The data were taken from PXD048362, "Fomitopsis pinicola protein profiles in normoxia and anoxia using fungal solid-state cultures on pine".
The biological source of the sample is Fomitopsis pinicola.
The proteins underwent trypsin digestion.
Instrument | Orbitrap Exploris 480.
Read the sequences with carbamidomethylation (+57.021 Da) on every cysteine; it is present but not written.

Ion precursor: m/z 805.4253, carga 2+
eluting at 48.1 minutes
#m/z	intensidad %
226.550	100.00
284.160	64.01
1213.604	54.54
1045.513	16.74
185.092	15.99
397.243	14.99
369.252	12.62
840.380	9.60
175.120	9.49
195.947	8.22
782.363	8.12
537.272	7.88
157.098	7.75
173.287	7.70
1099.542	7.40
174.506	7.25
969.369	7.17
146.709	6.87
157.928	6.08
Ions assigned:
- y10, 1045.51
- y12 +PA, 1213.60
- b2 +SP, 185.09
- b3 +V, 284.16
- b4 +L, 397.24
- a2, 157.10
- a4, 369.25
ID: SPVLPAPEAASTDINK
Estimated confidence: fairly confident, 90%
PTMs: none
Theoretical neutral mass: 1608.8359 Da
Error: +0.1 ppm
Bonds covered: 4 of 15
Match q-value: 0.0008
Neutral mass: 1608.836 Da